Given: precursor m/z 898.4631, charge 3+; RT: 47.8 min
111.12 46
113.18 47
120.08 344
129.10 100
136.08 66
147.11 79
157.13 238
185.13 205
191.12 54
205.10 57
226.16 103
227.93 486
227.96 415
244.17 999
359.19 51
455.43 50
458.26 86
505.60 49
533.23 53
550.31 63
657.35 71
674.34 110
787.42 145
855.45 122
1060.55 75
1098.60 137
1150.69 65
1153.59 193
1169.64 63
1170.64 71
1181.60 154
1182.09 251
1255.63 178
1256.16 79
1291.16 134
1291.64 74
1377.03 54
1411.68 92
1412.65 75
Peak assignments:
mz,ion
147.11,y1
244.17,y2
359.19,y3
458.26,y4
674.34,y6
787.42,y7
1098.60,y10
1169.64,y11
1181.60,y22^2
185.13,b2
129.10,y1-H2O
226.16,y2-H2O
157.13,a2
205.10,int. FG
120.08,immonium F
136.08,immonium Y
1170.64,y11+i
1182.09,y22^2+i
Assignment: IAFGGETDEATRYIAPTILTDVDPK (0.90)
Modified residues: none; Molecular formula: C120H189N29O41; Error: +2.9 ppm; Share of listed intensity explained: 57%; Cleavages seen: 10 of 24; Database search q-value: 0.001; Neutral mass: 2692.367 Da; Residues whose order the peaks leave open: I1-A2, G4-I14, P16-I18, T20-D21

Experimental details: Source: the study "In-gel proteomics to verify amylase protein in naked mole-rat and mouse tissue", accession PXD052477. Species in the dataset: Mus musculus and Heterocephalus glaber. Digestion enzyme: trypsin. Acquisition details: instrument Orbitrap Exploris 480, fragmentation HCD.